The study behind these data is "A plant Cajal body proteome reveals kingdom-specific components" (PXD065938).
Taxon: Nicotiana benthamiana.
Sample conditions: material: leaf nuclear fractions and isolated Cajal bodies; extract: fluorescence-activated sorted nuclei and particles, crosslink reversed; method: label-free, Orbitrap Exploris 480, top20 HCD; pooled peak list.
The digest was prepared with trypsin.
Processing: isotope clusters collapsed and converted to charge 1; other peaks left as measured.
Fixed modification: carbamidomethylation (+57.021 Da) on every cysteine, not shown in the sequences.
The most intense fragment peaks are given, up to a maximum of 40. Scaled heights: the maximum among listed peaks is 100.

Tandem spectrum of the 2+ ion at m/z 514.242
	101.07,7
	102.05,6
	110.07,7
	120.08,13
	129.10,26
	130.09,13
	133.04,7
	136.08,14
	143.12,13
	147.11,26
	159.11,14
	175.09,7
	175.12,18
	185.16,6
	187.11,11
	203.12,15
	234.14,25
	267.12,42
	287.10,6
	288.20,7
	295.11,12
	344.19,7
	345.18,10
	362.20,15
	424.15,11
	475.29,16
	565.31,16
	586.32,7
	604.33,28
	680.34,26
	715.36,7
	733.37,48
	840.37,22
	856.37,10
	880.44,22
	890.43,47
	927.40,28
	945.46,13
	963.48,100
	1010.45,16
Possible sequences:
  M(+15.99)FEEIQSK 0.99
PTMs: oxidation on M1 | Formula: C44H70N10O16S | Bonds covered: 7 of 7 | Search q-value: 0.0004 | Order not fixed by the main ion series: none
Labelled peaks:
y1: 147.11
y2: 234.14
y3: 362.20
y4: 475.29
y5: 604.33
y6: 733.37
y7: 880.44
b2: 295.11
b3: 424.15
y1-H2O: 129.10
y1-NH3: 130.09
y3-H2O: 344.19
y3-NH3: 345.18
y5-H2O: 586.32
y6-H2O: 715.36
a2: 267.12
imm. Q: 101.07
imm. E: 102.05
imm. F: 120.08